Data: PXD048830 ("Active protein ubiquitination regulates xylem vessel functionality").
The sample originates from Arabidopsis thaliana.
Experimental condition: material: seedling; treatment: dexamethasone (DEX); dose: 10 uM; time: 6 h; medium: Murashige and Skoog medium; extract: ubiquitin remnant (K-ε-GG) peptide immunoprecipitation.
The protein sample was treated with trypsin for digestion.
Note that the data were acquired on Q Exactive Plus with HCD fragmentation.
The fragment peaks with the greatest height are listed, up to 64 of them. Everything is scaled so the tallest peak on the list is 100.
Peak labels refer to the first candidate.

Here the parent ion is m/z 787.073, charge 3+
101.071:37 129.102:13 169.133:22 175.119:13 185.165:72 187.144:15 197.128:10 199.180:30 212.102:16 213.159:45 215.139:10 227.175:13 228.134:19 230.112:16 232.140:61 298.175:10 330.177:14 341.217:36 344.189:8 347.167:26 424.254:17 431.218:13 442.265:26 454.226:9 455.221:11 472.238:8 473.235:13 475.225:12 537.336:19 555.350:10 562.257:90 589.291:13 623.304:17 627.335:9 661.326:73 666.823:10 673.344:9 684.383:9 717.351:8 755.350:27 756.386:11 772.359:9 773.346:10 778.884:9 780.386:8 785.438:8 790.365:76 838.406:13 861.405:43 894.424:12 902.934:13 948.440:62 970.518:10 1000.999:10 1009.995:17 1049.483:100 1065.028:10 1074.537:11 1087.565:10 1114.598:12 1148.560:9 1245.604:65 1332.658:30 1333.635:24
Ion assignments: 175.12 y1, 232.14 y2, 347.17 y3, 475.23 y4, 562.26 y5, 661.33 y6, 790.37 y7, 861.41 y8, 948.44 y9, 1049.48 y10, 1148.56 y11, 1245.60 y12, 623.30 y12^2, 666.82 y13^2, 838.41 y15^2, 902.93 y16^2, 1010.00 y18^2, 213.16 b2, 341.22 b3, 442.27 b4, 555.35 b5, 684.38 b6, 785.44 b7, 1114.60 b9, 772.36 y7-H2O, 773.35 y7-NH3, 778.88 y14-H2O^2, 894.42 y16-NH3^2, 1001.00 y18-H2O^2, 1065.03 y19-H2O^2, 424.25 b4-H2O, 537.34 b5-H2O, 185.17 a2, 169.13 internal PV-CO, 187.14 internal TL-CO, 197.13 internal PV, 212.10 internal QT-H2O, 215.14 internal TL, 228.13 internal VQ, 230.11 internal QT, 298.18 internal PVT, 330.18 internal K[GG]S, 344.19 internal TK[GG], 455.22 internal ETK[GG]-H2O, 472.24 internal QTLE, 473.24 internal ETK[GG], 101.07 Imm-Q
Interpretation: IVQTLETK[GG]SPVTSAEVSQDGR
ID confidence: very strong
Could also be: none
Chemical formula: C98H167N29O38 | Calculated monoisotopic mass: 2358.2027 Da | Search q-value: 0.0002 | Neutral mass: 2358.197 Da